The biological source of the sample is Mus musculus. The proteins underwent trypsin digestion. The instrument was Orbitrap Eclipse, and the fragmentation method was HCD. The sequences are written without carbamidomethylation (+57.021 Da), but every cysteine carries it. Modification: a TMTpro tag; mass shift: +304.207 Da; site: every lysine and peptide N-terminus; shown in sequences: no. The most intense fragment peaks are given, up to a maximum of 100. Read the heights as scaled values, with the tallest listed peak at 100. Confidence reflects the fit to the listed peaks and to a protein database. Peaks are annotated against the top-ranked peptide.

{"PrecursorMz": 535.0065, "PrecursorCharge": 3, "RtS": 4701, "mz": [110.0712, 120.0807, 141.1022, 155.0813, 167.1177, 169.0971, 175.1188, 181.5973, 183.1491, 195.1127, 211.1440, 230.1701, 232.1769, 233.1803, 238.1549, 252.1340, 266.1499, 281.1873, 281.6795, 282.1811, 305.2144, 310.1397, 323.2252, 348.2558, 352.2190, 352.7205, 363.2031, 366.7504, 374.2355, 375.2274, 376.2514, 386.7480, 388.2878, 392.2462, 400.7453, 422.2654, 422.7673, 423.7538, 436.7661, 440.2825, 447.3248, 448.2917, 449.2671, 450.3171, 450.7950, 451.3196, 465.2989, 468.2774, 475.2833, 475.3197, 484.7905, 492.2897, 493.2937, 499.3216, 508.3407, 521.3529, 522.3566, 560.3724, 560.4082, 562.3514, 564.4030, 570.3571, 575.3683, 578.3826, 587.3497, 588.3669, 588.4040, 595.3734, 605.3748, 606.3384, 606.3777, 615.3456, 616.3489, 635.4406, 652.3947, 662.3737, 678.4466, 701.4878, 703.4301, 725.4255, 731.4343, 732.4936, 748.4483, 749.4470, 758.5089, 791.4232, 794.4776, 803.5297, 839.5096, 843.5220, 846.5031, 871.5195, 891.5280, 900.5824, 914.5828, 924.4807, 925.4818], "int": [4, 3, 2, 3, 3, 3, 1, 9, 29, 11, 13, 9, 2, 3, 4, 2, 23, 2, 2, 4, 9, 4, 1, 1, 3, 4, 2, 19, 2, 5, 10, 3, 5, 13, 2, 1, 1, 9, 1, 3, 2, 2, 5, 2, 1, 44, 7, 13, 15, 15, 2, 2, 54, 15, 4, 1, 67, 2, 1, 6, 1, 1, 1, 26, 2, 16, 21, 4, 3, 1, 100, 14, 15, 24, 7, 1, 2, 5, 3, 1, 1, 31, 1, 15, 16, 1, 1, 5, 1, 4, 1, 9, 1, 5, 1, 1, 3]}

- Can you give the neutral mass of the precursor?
  (m/z − 1.00728) × 3 = 1601.998 Da.

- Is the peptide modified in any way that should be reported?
  No modifications to list.

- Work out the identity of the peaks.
  451.3196 y1 | 522.3566 y2 | 635.4406 y3 | 732.4936 y4 | 366.7504 y4(2+) | 803.5297 y5 | 900.5824 y6 | 450.7950 y6(2+) | 499.3216 y7(2+) | 392.2462 b1 | 493.2937 b2 | 606.3777 b3 | 703.4301 b4 | 871.5195 b6 | 475.2833 b2-H2O | 588.3669 b3-H2O | 465.2989 a2 | 578.3826 a3 | 843.5220 a6 | 141.1022 PA-CO internal | 167.1177 PP-CO internal | 169.0971 PA internal | 183.1491 IP-CO internal | 195.1127 PP internal | 211.1440 IP internal | 266.1499 PPA internal | 282.1811 APL internal | 363.2031 PPAP internal | 305.2144 tag ion

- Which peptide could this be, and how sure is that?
  STIPPAPLAK - 99%